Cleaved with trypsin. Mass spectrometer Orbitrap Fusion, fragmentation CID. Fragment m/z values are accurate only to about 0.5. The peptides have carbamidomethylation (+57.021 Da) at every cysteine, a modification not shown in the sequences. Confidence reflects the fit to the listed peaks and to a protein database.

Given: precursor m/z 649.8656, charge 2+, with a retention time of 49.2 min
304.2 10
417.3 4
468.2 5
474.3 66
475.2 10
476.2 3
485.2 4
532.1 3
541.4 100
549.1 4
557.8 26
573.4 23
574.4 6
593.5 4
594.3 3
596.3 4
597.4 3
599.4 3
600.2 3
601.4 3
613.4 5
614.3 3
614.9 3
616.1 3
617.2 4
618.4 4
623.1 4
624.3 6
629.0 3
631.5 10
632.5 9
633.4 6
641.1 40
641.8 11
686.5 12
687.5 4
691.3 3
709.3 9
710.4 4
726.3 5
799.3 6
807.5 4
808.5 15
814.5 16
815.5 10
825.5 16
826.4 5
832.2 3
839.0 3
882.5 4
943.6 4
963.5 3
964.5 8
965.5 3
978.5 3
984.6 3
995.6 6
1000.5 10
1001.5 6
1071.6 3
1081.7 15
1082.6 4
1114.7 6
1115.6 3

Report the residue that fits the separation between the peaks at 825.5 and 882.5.
A residue mass of 57.0, that of glycine (G), matches the observed gap of 57.0.

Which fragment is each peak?
304.2 (y2) | 417.3 (y3) | 474.3 (y4) | 573.4 (y5) | 686.5 (y6) | 814.5 (y7) | 943.6 (y8) | 1000.5 (y9) | 1114.7 (y10) | 557.8 (y10^2) | 485.2 (b5) | 613.4 (b6) | 825.5 (b8) | 882.5 (b9) | 995.6 (b10) | 468.2 (b5-NH3) | 596.3 (b6-NH3) | 709.3 (b7-NH3) | 807.5 (b8-H2O) | 808.5 (b8-NH3) | 978.5 (b10-NH3) | 641.1 (prec-H2O^2) | 475.2 (y4 13C) | 574.4 (y5 13C) | 687.5 (y6 13C) | 710.4 (b7-NH3 13C) | 815.5 (y7 13C) | 826.4 (b8 13C) | 1001.5 (y9 13C) | 1115.6 (y10 13C)

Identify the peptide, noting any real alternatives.
LANGEQLVGLER
Certainty: 99%

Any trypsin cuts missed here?
No missed cleavages.

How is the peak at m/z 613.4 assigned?
The m/z 613.4 peak is b6, meaning the first 6 residues (LANGEQ), charge 1+.

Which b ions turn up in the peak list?
b5, b6, b8, b9 and b10.

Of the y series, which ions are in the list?
y2, y3, y4, y5, y6, y7, y8, y9 and y10.